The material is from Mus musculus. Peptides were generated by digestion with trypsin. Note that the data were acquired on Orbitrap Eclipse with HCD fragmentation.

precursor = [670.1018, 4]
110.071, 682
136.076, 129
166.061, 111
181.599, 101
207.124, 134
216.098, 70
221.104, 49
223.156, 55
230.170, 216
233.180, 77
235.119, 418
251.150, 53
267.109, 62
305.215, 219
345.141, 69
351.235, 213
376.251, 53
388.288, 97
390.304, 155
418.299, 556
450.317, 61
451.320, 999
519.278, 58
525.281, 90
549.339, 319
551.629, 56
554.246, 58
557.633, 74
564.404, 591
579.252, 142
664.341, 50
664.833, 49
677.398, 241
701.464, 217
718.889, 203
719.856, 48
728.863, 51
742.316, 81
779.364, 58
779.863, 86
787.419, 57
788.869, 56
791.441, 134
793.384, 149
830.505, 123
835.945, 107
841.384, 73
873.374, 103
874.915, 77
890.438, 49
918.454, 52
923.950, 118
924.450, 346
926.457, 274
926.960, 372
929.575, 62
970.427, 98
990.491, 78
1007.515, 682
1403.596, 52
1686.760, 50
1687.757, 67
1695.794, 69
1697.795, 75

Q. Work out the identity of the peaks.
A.
- 451.32: y1
- 564.40: y2
- 701.46: y3
- 351.24: y3++
- 830.51: y4
- 929.58: y5
- 718.89: y9++
- 787.42: y10++
- 525.28: y10+++
- 835.95: y11++
- 557.63: y11+++
- 418.30: b1
- 549.34: b2
- 677.40: b3
- 791.44: b4
- 1007.52: b6
- 664.83: b9++
- 728.86: b10++
- 793.38: b11++
- 874.92: b12++
- 924.45: b13++
- 990.49: b6-NH3
- 719.86: b10-H2O++
- 390.30: a1
- 207.12: int. PH-CO
- 216.10: int. NT
- 223.16: int. HL-CO
- 235.12: int. PH
- 251.15: int. HL
- 267.11: int. EH
- 345.14: int. SQE
- 579.25: int. PHSQE
- 742.32: int. PHSQEY
- 110.07: imm H
- 136.08: imm Y
- 305.22: intact tag

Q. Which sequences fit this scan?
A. {"(tmtpro)-IMQNTDPHSQEYVEHLK(tmtpro)": "secure, 99%"}

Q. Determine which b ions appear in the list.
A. b1, b2, b3, b4, b6, b9, b10, b11, b12 and b13.

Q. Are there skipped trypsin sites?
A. None were missed.

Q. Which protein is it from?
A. Eukaryotic translation initiation factor 3 subunit C (Eif3c, Q8R1B4), residues 456 to 472.

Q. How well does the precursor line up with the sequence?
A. The calculated m/z equals 670.1029; accordingly, the error equals -1.7 ppm.